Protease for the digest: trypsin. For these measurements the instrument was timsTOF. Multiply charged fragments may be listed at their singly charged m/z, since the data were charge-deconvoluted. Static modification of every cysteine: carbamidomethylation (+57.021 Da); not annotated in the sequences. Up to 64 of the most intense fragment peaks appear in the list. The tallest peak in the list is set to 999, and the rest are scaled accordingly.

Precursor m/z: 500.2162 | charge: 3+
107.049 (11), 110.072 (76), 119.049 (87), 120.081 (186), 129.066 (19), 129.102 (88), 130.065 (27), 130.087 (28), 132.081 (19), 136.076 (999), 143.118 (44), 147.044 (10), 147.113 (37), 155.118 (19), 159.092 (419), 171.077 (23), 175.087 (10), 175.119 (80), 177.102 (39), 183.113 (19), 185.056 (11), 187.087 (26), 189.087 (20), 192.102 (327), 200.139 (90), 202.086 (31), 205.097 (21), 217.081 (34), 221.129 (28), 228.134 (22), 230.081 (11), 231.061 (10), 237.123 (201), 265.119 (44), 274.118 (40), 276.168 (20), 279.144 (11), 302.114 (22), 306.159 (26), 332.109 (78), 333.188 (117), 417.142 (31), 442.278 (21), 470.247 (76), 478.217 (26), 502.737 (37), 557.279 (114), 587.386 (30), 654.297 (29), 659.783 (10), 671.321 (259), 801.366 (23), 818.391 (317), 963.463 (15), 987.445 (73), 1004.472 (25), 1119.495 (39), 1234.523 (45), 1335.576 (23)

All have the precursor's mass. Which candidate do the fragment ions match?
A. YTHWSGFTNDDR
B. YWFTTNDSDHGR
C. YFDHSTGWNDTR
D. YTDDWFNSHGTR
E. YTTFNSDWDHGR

D = YTDDWFNSHGTR. Matched fragment ions of the b and y series: 4 for A, 2 for B, 3 for C, 14 for D and 4 for E.

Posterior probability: 0.99
Identified fragments:
mz,ion
110.072,immonium H
120.081,immonium F
136.076,immonium Y
159.092,immonium W
175.119,y1
189.087,internal TD-CO
217.081,internal TD
231.061,internal DD
237.123,a2
265.119,b2
274.118,internal DW-CO
276.168,y2
279.144,y5 2+
302.114,internal DW
332.109,internal TDD
333.188,y3
417.142,internal DDW
470.247,y4
502.737,y8 2+
557.279,y5
654.297,y6-NH3
659.783,y11-NH3 2+
671.321,y6
801.366,y7-NH3
818.391,y7
987.445,y8-NH3
1004.472,y8
1119.495,y9
1234.523,y10
1335.576,y11